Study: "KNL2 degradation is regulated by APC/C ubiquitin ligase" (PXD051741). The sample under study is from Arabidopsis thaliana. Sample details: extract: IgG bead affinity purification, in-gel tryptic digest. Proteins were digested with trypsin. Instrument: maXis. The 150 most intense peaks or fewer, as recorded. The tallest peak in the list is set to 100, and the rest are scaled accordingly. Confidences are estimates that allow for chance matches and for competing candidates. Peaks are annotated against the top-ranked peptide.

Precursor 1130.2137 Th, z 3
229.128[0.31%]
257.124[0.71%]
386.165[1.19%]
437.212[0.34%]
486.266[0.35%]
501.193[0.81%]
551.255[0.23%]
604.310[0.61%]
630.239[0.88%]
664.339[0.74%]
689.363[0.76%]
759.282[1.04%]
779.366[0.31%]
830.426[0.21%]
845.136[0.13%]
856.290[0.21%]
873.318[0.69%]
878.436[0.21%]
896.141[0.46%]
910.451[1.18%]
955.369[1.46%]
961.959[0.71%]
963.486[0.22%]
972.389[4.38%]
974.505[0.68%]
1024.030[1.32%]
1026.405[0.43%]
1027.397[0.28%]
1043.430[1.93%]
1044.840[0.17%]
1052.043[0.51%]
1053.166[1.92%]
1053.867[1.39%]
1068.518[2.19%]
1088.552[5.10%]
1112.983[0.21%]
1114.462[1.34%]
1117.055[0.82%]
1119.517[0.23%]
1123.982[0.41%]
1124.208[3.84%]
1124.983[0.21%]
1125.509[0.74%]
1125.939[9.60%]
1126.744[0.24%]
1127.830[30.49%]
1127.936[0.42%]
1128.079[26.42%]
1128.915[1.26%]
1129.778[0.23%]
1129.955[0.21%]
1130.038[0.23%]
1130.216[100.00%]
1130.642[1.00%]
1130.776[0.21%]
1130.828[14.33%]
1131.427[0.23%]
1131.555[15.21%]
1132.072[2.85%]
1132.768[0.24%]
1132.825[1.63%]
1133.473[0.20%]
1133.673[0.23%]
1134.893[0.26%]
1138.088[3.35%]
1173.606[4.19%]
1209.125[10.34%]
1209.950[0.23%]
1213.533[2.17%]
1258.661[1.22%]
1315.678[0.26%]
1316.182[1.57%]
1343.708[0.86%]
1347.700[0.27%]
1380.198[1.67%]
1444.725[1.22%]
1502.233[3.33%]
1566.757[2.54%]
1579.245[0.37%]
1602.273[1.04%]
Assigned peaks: a3 229.128, b3 257.124, b4 386.165, y4 486.266, b5 501.193, y11^2 604.310, b6 630.239, y13^2 689.363, b7 759.282, b8-NH3 856.290, b8 873.318, b9-NH3 955.369, b9 972.389, y18^2 974.505, y19^2 1024.030, b10-NH3 1026.405, b10 1043.430, y29^3 1044.840, y30^3 1068.518, y20^2 1088.552, b11 1114.462, parent-H2O^3 1124.208, parent^3 1130.216, y21^2 1138.088, y22^2 1173.606, y23^2 1209.125, b12 1213.533, y24^2 1258.661, y25^2 1315.678, y26^2 1380.198, y27^2 1444.725, y28^2 1502.233, y29^2 1566.757, y30^2 1602.273
Matches:
1. NAAEDEENVAAVEVNEEVVGILQHASANPVDR - near certain, 99%
Modified residues: none
Theoretical neutral mass: 3387.6179 Da
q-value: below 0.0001